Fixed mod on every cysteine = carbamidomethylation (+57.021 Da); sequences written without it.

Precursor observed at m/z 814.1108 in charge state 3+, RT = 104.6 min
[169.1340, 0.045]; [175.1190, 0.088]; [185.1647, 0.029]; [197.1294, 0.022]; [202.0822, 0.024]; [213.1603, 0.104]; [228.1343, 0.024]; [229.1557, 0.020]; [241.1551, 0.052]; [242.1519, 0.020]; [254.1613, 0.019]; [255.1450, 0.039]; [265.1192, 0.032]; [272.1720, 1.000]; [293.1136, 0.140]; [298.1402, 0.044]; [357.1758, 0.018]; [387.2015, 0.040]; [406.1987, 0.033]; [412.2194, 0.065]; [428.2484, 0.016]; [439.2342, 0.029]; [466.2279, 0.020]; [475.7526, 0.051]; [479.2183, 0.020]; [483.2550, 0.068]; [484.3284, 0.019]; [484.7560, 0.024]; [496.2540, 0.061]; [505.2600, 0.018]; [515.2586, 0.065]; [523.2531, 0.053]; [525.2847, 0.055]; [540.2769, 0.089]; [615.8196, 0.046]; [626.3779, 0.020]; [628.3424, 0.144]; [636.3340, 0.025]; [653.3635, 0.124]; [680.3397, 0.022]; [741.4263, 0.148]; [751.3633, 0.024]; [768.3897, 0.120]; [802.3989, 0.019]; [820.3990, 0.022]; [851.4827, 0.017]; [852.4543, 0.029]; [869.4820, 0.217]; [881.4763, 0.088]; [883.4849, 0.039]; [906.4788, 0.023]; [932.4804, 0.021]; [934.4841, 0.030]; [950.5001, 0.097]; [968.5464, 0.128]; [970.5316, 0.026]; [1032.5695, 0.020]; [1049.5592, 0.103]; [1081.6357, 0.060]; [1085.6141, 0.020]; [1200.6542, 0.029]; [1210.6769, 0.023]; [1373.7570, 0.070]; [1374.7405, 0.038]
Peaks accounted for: 175.1190 is y1, 213.1603 is a2, 228.1343 is int. VQ, 241.1551 is b2, 242.1519 is int. QL, 254.1613 is y2-H2O, 255.1450 is y2-NH3, 265.1192 is int. YE-CO, 272.1720 is y2, 293.1136 is int. YE, 357.1758 is int. IQD, 387.2015 is y3, 406.1987 is int. YEL, 412.2194 is b4, 466.2279 is b5-NH3, 483.2550 is b5, 515.2586 is y4, 523.2531 is b6-NH3, 540.2769 is b6, 628.3424 is y5, 636.3340 is b7-NH3, 653.3635 is b7, 741.4263 is y6, 751.3633 is b8-NH3, 768.3897 is b8, 851.4827 is y7-H2O, 852.4543 is y7-NH3, 869.4820 is y7, 881.4763 is b9, 950.5001 is b10-H2O, 968.5464 is y8, 970.5316 is y17-H2O²⁺, 1049.5592 is b11-H2O, 1081.6357 is y9, 1210.6769 is y10, 1373.7570 is y11
First choice: [+26.0157]-TLGNAGIDLSVYELVQLIQDPR
Assignment confidence: 40%
Lower-ranked matches: [+26.0157]-TLGNAGIDLSVYELVQIIQDPR (40%)

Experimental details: Digestion protease: trypsin. Fragment ions were generated by HCD.